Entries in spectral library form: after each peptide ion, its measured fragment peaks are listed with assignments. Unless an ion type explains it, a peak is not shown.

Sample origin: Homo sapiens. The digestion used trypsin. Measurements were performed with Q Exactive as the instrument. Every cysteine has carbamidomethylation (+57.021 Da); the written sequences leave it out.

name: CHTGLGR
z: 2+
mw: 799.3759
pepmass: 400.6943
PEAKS
    110.071  35% = immonium H
    112.087  4% = immonium R-NH3
    133.043  10% = a1
    158.093  8% = y1-NH3
    171.113  11% = internal GL
    175.119  21% = y1
    215.114  6% = y2-NH3
    232.141  6% = y2
    239.114  6% = internal HT
    270.102  14% = a2
    280.086  4% = b2-H2O
    298.097  60% = b2
    311.675  32% = y6-H2O++
    320.680  22% = y6++
    328.199  4% = y3-NH3
    385.220  2% = y4-NH3
    391.690  10% = precursor-H2O++
    392.182  16% = precursor-NH3++
    485.283  17% = y5-H2O
    486.264  2% = y5-NH3
    503.294  100% = y5
    640.352  6% = y6
P(correct): 95%